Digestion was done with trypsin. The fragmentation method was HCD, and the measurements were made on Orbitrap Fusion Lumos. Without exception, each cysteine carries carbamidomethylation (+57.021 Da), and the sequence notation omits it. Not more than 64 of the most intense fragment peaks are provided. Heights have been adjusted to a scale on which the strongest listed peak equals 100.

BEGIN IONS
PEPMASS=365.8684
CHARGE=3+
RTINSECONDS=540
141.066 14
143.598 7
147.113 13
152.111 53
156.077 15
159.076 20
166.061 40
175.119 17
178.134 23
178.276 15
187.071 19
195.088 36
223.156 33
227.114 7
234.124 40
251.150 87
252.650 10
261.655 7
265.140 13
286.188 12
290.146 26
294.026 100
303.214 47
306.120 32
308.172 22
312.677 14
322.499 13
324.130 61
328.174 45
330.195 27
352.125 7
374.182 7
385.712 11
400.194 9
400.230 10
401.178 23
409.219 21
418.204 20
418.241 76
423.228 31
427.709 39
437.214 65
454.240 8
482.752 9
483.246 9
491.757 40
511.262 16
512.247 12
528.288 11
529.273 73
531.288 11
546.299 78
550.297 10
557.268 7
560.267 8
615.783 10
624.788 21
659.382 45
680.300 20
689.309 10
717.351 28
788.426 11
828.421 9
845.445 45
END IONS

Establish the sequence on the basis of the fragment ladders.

For precursor m/z 365.8684 and charge 3+: neutral mass 1094.583 Da.

Here is the y series, read from the C-terminus and starting from water plus a proton (19.018):
y1 147.113: +128.095 = K
y2 303.214: +156.101 = R
y3 418.241: +115.027 = D
y4 546.299: +128.058 = Q
y5 659.382: +113.083 = L/I
y6 788.426: +129.044 = E
y7 845.445: +57.019 = G
From the last y ion to the whole peptide (MH+): 250.15 = a gap, perhaps H + L/I

b ladder as read from the N-terminus, with a proton (1.007) as the base:
b2 251.150: +250.143 = a gap, perhaps H + L/I
b3 308.172: +57.022 = G
b4 437.214: +129.042 = E
b5 550.297: +113.083 = L/I

Combined: (250.143 Da)GELQDRK. These steps give only the mass of each gap. Read L as L or I.

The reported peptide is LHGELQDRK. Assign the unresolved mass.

- LH: calculated 250.143, observed 250.143
Calculated mass 1094.583 Da; observed 1094.583 Da.

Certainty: near certain, 99%
Labelled peaks: 147.113: y1 | 303.214: y2 | 152.111: y2 2+ | 418.241: y3 | 546.299: y4 | 659.382: y5 | 330.195: y5 2+ | 788.426: y6 | 845.445: y7 | 423.228: y7 2+ | 491.757: y8 2+ | 328.174: y8 3+ | 251.150: b2 | 308.172: b3 | 437.214: b4 | 550.297: b5 | 286.188: y2-NH3 | 143.598: y2-NH3 2+ | 400.230: y3-H2O | 528.288: y4-H2O | 529.273: y4-NH3 | 265.140: y4-NH3 2+ | 385.712: y6-H2O 2+ | 828.421: y7-NH3 | 482.752: y8-H2O 2+ | 483.246: y8-NH3 2+ | 223.156: a2 | 409.219: a4 | 159.076: int GE-CO | 187.071: int GE | 195.088: int HG | 306.120: int HGE-H2O | 324.130: int HGE | 400.194: int QDR